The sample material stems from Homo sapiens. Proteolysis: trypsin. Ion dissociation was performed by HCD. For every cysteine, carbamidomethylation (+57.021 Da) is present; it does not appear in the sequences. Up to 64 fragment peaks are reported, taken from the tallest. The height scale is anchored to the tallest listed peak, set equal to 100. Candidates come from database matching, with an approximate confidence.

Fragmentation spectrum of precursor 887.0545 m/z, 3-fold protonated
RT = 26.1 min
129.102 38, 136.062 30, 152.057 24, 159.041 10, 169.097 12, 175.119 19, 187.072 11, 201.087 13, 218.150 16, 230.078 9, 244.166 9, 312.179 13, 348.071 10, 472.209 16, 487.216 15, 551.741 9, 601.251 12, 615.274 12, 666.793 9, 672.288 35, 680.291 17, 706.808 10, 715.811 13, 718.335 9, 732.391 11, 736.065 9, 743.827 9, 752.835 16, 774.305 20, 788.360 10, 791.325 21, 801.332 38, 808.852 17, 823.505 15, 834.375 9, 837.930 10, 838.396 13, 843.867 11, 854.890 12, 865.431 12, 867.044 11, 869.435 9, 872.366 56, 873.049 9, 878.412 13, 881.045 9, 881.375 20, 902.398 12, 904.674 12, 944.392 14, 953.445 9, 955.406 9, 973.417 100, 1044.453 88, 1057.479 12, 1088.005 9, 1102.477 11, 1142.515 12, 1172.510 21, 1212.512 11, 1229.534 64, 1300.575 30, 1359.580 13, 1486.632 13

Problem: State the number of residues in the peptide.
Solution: Its length is 25 residues.

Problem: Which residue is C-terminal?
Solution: Arginine (R).

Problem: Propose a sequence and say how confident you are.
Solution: (+43.01)-DAGSRDEKAEAGEAGQATAEAECHR
Reliability: 0.99

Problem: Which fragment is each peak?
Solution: y9 = 1044.45; y11 = 1229.53; y7 = 872.37; y6 = 801.33; y5 = 672.29; y12 = 1300.58; y10 = 1172.51; b7 = 774.31; precursor-NH3(3+) = 881.38; y1 = 175.12; b13(2+) = 680.29; y3 = 472.21; b9(2+) = 487.22; int. AE = 201.09; y14 = 1486.63; y2 = 312.18; b14(2+) = 715.81; b13 = 1359.58; y4 = 601.25; b8 = 902.40; y11(2+) = 615.27; int. GE = 187.07; b12-H2O = 1212.51; b10 = 1102.48; b17(2+) = 843.87; b14-H2O(2+) = 706.81; b1 = 159.04; y14(2+) = 743.83; y24(3+) = 834.38; precursor-H2O(3+) = 881.05; b10(2+) = 551.74; b2 = 230.08